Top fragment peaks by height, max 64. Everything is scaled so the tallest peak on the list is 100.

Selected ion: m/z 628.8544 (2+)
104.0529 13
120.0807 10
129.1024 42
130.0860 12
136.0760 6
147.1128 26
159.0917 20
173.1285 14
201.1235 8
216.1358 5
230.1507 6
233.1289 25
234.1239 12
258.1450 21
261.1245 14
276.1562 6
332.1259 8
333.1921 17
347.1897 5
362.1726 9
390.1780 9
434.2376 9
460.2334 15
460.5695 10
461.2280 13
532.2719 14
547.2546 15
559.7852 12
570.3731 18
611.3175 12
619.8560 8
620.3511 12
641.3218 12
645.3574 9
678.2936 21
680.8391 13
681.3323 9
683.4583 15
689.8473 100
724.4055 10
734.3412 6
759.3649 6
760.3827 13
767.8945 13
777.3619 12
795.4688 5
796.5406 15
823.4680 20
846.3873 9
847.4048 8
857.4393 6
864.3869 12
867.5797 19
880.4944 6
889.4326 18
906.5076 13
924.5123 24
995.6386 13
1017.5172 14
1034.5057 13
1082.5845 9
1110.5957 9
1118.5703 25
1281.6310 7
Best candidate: RPLEDIVTWK (99%)
Modifications: none
Molecular formula: C58H93N15O16
Monoisotopic mass: 1255.6925 Da
Intensity explained: 26%
Cleavages seen: 5 of 9
Precursor neutral mass: 1255.694 Da
Fragment ions:
104.0529 13 none
120.0807 10 none
129.1024 42 y1-H2O
130.0860 12 y1-NH3
136.0760 6 none
147.1128 26 y1
159.0917 20 immonium W
173.1285 14 none
201.1235 8 none
216.1358 5 none
230.1507 6 none
233.1289 25 none
234.1239 12 none
258.1450 21 none
261.1245 14 none
276.1562 6 none
332.1259 8 none
333.1921 17 y2
347.1897 5 none
362.1726 9 none
390.1780 9 none
434.2376 9 y3
460.2334 15 none
460.5695 10 none
461.2280 13 none
532.2719 14 none
547.2546 15 none
559.7852 12 none
570.3731 18 none
611.3175 12 b5
619.8560 8 precursor-H2O(2+)
620.3511 12 none
641.3218 12 none
645.3574 9 none
678.2936 21 none
680.8391 13 none
681.3323 9 none
683.4583 15 none
689.8473 100 none
724.4055 10 b6
734.3412 6 none
759.3649 6 none
760.3827 13 none
767.8945 13 none
777.3619 12 none
795.4688 5 a7
796.5406 15 none
823.4680 20 b7
846.3873 9 none
847.4048 8 none
857.4393 6 none
864.3869 12 none
867.5797 19 none
880.4944 6 none
889.4326 18 none
906.5076 13 b8-H2O
924.5123 24 b8
995.6386 13 none
1017.5172 14 none
1034.5057 13 none
1082.5845 9 y9-H2O
1110.5957 9 b9
1118.5703 25 none
1281.6310 7 none
Likely also present: SKMEAMVSLGVPYTKEDIANAEK (4+), giving b2 216.14, y2 276.16, y3 347.19, y5 532.27, b5 547.25, y6 645.36, b6 678.29, y7 760.38, b7 777.36, y8 889.43, y9 1017.52, b10 1034.51, y10 1118.57, y11 1281.63

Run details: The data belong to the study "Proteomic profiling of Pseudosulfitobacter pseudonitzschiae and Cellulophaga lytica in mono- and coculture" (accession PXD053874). Species in the dataset: Cellulophaga lytica and Pseudosulfitobacter pseudonitzschiae. Cleavage enzyme: trypsin. Peptides were fragmented with HCD and the spectra were recorded on Orbitrap Exploris 480.